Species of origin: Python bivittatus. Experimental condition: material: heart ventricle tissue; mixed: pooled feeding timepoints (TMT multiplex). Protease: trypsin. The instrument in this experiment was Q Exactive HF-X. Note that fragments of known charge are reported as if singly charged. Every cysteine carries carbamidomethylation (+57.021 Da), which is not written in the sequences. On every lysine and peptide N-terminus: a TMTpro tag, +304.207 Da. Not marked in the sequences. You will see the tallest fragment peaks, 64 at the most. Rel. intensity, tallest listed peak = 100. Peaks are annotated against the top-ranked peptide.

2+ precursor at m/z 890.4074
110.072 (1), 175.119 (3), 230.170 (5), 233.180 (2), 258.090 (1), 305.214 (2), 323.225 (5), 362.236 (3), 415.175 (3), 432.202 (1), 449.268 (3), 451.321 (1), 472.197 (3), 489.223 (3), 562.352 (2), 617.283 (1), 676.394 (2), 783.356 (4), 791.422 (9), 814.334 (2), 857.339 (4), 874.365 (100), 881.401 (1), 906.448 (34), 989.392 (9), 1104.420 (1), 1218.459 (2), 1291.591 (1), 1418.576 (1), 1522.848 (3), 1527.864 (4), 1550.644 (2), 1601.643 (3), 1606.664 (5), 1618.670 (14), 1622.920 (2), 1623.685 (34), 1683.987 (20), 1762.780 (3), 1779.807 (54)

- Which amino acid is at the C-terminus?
  The residue is arginine (R).

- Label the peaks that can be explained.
  - 175.119: y(1)
- 432.202: y(3)
- 489.223: y(4)
- 617.283: y(5)
- 874.365: y(7)
- 989.392: y(8)
- 1104.420: y(9)
- 1218.459: y(10)
- 1418.576: y(12)
- 362.236: b(1)
- 449.268: b(2)
- 562.352: b(3)
- 676.394: b(4)
- 791.422: b(5)
- 906.448: b(6)
- 1291.591: b(9)
- 415.175: y(3)-NH3
- 472.197: y(4)-NH3
- 857.339: y(7)-NH3
- 881.401: precursor-H2O^2+
- 1779.807: precursor
- 258.090: internal PC
- 305.214: whole tag

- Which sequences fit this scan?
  {"GSLNDDPCQGPCR": 0.99}